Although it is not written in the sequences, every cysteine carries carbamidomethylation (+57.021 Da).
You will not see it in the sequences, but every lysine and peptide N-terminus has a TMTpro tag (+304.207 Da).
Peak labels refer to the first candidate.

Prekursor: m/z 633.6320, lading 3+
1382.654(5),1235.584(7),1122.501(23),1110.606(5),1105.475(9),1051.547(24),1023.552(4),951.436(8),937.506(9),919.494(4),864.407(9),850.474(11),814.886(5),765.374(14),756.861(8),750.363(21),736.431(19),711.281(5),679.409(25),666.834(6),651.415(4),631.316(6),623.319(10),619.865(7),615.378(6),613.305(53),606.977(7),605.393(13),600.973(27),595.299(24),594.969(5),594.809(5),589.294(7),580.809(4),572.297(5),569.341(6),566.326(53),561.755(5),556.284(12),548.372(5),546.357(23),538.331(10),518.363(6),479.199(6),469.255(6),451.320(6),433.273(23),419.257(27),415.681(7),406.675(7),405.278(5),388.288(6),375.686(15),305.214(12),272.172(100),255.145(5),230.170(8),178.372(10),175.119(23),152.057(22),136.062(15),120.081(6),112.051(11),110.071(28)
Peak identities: y1 175.119, y2 272.172, y6 711.281, b1 419.257, b2 566.326, b3 679.409, b4 736.431, b5 850.474, b6 937.506, b7 1051.547, b8^2 594.809, b9^2 623.319, b10^2 666.834, y2-NH3 255.145, y4-H3PO4 469.255, y5-H3PO4 556.284, y6-H3PO4 613.305, y7-H3PO4 750.363, y7-H3PO4^2 375.686, y8-H3PO4 864.407, y9-H3PO4 951.436, y11-H3PO4 1122.501, y11-H3PO4^2 561.755, y12-H3PO4 1235.584, y13-H3PO4 1382.654, b6-H2O 919.494, b12-H3PO4^2 765.374, a2 538.331, a3 651.415, a7 1023.552, prec-H3PO4^3 600.973, imm(H) 110.071, imm(F) 120.081, cleaved tag 305.214
Interpretation: NFIGNSNHGSQS(+79.97)PR, 99%
Modifications: phosphorylation on S12 | Calculated mass: 1897.8757 Da | Matched intensity: 68% | Bonds covered: 12 of 13 | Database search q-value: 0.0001 | Protein: Histone-lysine N-methyltransferase MECOM (Mecom, P14404) | Protein positions: 1030-1043 | Organism: Mus musculus | Precursor neutral mass: 1897.874 Da | Order not shown by the fragments: Q11-S12

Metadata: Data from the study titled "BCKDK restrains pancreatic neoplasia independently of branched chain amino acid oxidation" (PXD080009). The sample under study is from Mus musculus. The sample: material: pancreas tissue; extract: phosphopeptide enrichment (Fe-NTA). The proteins had been digested by trypsin. The instrument in this experiment was Orbitrap Fusion Lumos; ions were fragmented by HCD.